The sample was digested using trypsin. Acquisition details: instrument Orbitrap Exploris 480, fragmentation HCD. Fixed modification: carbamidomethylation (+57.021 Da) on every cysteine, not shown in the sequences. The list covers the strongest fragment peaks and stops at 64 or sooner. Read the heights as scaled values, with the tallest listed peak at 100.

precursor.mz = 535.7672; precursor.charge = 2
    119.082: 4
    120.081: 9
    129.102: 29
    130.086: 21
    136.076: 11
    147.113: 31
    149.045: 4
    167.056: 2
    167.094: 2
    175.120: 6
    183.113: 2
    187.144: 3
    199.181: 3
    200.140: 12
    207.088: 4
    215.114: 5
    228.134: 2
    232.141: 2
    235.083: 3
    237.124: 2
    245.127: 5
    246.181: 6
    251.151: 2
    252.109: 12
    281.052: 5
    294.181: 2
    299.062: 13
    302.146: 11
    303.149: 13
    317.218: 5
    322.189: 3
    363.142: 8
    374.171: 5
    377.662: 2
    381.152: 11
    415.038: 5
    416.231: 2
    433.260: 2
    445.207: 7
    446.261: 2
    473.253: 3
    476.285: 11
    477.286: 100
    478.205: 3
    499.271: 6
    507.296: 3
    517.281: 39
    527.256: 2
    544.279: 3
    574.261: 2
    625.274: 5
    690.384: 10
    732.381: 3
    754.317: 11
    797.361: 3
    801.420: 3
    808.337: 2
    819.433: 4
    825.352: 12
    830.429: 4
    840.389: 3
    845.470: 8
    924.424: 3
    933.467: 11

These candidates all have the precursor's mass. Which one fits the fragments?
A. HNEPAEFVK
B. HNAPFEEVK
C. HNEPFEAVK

C. Matches among the b and y ions: 10 for A, 7 for B and 15 for C.

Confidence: secure
Fragment ions:
147.11 → y1+ +K
246.18 → y2+ +V
317.22 → y3+ +A
446.26 → y4+ +E
690.38 → y6+ +PF
819.43 → y7+ +E
933.47 → y8+ +N
252.11 → b2+ +HN
381.15 → b3+ +E
478.21 → b4+ +P
625.27 → b5+ +F
754.32 → b6+ +E
377.66 → b6++
825.35 → b7+ +A
924.42 → b8+ +V
129.10 → y1-H2O+
130.09 → y1-NH3+
801.42 → y7-H2O+
235.08 → b2-NH3+
363.14 → b3-H2O+
797.36 → a7+
527.26 → precursor-NH3++
374.17 → int EPF
445.21 → int PFEA
544.28 → int PFEAV
120.08 → imm. F